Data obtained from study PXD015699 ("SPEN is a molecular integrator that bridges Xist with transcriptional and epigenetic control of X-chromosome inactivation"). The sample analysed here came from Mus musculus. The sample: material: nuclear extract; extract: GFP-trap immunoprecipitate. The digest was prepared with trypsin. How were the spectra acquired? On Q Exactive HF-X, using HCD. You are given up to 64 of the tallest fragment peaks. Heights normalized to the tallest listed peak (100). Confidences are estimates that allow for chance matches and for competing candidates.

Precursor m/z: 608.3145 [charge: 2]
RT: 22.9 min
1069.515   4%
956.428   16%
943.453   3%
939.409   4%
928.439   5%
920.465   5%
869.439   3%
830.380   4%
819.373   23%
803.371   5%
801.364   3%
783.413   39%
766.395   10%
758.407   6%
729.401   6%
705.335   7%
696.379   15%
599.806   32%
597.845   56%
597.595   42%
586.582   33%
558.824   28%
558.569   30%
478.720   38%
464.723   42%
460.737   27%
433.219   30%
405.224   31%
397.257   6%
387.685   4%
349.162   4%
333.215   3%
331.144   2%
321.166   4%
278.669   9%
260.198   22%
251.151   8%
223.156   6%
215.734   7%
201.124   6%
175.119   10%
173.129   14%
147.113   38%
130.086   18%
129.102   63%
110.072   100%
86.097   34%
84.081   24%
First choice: [Gln->pyro-Glu]-QALHSGQNHLK (very strong)
Molecular formula: C52H82N18O16
Theoretical neutral mass: 1214.6156 Da
Cleavages seen: 7 of 10
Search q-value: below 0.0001
Protein: Delta-1-pyrroline-5-carboxylate synthase (Aldh18a1, Q9Z110)
Position in protein: 139-149
Order taken from the database: Q1-L3, G6-Q7
Explained peaks: y1 at 147.11, y2 at 260.20, y3 at 397.26, y6 at 696.38, y7 at 783.41, y8 at 920.47, y8 2+ at 460.74, b4 at 433.22, b7 at 705.34, b8 at 819.37, b9 at 956.43, b9 2+ at 478.72, b10 at 1069.52, y1-H2O at 129.10, y1-NH3 at 130.09, b8-H2O at 801.36, b9-NH3 at 939.41, a4 at 405.22, a9 at 928.44, prec-NH3 2+ at 599.81, internal-LH-CO at 223.16, internal-LH at 251.15, imm K-NH3 at 84.08, imm L/I at 86.10, imm H at 110.07